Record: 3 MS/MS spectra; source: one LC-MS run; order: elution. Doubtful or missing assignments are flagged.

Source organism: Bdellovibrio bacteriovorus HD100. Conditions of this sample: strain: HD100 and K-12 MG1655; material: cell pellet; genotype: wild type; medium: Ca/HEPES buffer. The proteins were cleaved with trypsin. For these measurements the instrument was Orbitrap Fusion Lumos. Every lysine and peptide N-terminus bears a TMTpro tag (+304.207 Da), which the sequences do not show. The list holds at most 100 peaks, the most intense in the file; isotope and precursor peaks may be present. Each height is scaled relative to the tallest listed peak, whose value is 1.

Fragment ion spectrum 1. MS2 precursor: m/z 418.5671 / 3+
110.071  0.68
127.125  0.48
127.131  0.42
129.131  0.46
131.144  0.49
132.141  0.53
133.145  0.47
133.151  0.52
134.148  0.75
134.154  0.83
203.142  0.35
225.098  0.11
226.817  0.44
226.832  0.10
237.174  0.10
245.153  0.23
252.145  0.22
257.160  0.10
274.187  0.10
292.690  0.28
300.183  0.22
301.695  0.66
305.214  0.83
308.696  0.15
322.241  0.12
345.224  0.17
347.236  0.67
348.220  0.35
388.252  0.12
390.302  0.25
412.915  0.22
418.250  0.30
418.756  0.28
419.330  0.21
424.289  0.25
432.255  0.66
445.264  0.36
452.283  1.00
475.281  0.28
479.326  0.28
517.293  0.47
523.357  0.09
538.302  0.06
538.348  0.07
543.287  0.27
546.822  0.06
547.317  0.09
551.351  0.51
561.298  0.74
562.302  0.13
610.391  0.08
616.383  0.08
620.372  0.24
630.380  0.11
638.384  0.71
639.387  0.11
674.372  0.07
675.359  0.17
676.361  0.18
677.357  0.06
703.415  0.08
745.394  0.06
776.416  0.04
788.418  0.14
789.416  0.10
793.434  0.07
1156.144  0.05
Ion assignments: none
Leading candidate: unassigned
Precursor neutral mass: 1252.679 Da

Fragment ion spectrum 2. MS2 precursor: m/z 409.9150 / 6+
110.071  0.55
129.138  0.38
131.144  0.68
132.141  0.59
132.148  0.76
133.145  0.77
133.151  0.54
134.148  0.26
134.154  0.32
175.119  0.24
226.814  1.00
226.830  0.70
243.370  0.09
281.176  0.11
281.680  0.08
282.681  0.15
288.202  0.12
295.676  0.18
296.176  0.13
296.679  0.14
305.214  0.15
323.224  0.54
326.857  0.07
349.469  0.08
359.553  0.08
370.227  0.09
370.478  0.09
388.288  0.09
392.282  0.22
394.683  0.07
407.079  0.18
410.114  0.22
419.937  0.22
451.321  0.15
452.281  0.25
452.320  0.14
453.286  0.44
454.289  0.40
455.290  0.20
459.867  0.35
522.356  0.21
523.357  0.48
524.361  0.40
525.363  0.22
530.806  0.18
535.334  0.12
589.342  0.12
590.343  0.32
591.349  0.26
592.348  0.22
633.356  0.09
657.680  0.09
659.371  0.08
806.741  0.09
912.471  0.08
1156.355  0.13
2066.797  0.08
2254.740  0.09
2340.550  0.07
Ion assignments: none
Leading candidate: unassigned
Precursor neutral mass: 2453.446 Da

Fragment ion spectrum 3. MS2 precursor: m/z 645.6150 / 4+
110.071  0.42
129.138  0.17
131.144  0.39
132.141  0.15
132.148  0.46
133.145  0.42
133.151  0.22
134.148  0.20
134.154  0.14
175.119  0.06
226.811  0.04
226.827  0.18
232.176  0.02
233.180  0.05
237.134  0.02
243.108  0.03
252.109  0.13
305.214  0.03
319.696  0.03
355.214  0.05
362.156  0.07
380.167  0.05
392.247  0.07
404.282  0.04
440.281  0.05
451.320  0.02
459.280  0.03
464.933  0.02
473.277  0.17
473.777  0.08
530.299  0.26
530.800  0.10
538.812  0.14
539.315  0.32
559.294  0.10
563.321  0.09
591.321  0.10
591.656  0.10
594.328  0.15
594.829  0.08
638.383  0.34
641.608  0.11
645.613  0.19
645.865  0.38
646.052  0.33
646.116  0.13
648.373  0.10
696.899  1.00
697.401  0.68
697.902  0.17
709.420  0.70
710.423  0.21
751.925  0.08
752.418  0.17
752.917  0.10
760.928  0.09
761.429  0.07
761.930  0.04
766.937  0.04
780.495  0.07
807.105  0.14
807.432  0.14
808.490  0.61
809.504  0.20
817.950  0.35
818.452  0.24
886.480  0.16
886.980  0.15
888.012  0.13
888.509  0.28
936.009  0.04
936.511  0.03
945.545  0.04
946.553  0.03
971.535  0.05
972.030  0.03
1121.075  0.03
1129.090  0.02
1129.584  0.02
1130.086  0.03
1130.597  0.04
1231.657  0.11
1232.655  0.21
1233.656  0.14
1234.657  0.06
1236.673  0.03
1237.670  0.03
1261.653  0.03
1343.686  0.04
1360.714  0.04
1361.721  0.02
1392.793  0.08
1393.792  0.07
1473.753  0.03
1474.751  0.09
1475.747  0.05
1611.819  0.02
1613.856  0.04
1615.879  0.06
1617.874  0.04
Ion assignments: none
Leading candidate: none found
Precursor neutral mass: 2578.431 Da